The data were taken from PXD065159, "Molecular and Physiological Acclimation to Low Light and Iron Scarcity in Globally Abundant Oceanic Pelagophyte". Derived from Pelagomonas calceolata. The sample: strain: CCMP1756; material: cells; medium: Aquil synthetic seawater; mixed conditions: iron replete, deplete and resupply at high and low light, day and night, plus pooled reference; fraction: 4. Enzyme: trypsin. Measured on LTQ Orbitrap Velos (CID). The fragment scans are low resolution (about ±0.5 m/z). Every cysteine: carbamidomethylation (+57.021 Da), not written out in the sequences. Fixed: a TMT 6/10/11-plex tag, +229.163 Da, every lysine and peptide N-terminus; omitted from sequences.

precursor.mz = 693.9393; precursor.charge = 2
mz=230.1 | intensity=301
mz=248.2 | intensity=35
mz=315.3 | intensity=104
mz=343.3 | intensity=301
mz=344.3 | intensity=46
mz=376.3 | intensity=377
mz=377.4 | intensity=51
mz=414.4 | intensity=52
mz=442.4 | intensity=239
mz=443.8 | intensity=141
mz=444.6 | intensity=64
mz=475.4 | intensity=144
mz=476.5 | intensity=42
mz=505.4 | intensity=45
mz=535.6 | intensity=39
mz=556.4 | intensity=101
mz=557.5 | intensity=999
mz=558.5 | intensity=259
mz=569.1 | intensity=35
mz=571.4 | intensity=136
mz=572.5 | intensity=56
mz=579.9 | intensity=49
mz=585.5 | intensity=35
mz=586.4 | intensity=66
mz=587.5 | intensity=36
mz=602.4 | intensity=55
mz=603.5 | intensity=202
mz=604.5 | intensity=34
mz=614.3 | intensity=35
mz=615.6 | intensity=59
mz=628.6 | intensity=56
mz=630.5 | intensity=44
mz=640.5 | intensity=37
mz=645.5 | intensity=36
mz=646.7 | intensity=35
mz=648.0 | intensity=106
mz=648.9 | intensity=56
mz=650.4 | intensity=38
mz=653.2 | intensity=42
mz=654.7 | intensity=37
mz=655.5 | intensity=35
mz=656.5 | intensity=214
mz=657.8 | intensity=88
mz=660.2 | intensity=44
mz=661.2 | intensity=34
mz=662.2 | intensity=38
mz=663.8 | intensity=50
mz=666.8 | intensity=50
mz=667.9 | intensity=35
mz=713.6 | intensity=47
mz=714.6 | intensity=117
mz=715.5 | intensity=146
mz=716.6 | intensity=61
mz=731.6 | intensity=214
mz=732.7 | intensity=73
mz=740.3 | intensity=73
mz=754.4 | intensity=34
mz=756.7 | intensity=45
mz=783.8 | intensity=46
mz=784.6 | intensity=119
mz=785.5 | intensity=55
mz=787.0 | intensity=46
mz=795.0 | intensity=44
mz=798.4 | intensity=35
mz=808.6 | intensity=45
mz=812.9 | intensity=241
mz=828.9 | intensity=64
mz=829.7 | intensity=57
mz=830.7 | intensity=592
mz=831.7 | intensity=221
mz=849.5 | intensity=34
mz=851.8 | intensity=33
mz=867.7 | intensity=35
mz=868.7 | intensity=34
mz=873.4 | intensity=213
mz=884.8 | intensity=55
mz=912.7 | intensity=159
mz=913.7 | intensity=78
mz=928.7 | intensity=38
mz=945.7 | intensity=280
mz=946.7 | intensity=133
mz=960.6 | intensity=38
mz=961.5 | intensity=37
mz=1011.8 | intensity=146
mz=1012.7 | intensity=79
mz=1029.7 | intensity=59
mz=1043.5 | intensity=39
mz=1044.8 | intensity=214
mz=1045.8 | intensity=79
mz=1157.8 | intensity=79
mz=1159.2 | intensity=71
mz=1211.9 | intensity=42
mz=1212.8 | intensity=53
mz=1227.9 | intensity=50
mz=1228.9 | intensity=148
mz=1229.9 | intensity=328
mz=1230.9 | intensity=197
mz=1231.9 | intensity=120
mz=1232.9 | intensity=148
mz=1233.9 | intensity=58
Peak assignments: 315.3 -> a1, 343.3 -> b1, 376.3 -> y1, 377.4 -> y1 M+1, 414.4 -> a2, 442.4 -> b2, 475.4 -> y2, 476.5 -> y2 M+1, 557.5 -> b3, 558.5 -> b3 M+1, 585.5 -> y3-H2O, 603.5 -> y3, 604.5 -> y3 M+1, 656.5 -> b4, 714.6 -> y4-NH3, 731.6 -> y4, 732.7 -> y4 M+1, 784.6 -> b5, 785.5 -> b5 M+1, 830.7 -> y5, 831.7 -> y5 M+1, 912.7 -> b6, 913.7 -> b6 M+1, 928.7 -> y6-NH3, 945.7 -> y6, 946.7 -> y6 M+1, 1011.8 -> b7, 1012.7 -> b7 M+1, 1044.8 -> y7, 1045.8 -> y7 M+1
Leading candidate: LVDVQQVK, secure
Theoretical neutral mass: 1385.8648 Da | Explained intensity: 53% | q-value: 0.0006 | Organism: Pelagomonas calceolata | Order not shown by the fragments: none